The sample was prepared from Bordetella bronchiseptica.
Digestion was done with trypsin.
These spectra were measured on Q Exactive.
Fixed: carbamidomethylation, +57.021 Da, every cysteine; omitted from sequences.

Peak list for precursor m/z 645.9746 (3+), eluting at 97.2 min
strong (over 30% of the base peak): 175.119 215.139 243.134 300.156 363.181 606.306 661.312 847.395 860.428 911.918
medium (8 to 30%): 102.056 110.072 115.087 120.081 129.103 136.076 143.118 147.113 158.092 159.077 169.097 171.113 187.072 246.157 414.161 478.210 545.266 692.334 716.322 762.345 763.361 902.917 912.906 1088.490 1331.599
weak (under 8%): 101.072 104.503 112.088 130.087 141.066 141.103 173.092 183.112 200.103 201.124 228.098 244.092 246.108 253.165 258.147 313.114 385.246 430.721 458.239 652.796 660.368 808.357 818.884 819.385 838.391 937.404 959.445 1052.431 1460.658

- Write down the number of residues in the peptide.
  The peptide has 17 residues.

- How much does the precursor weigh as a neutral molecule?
  In daltons, 1934.902, from (m/z − 1.00728) × 3.

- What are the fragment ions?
  175.12: y_1 +R
363.18: y_3 +GM
478.21: y_4 +D
606.31: y_5 +K
808.36: y_7 +SD
937.40: y_8 +E
1052.43: y_9 +D
661.31: y_11++ +IR
762.35: y_13++ +SD
818.88: y_14++ +I
847.40: y_15++ +G
911.92: y_16++ +E
243.13: b_2 +IE
300.16: b_3 +G
158.09: y_1-NH3
652.80: y_11-NH3++
838.39: y_15-H2O++
902.92: y_16-H2O++
215.14: a_2
143.12: int(GI-CO)
171.11: int(GI)
183.11: int(IS-H2O)
201.12: int(IS)
258.15: int(GIS)
102.06: immonium E
112.09: immonium R-NH3
819.39: y_14++ 13C

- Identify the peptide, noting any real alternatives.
  IEGISDIRDESDKDGMR
Estimated confidence: 99%
Other candidates: nothing close
Probably mixed in: DASGTPAFSPDAR [z=2] - b_2 187.07, y_2 246.16, y_4 458.24, y_5 545.27, y_6 692.33, y_8 860.43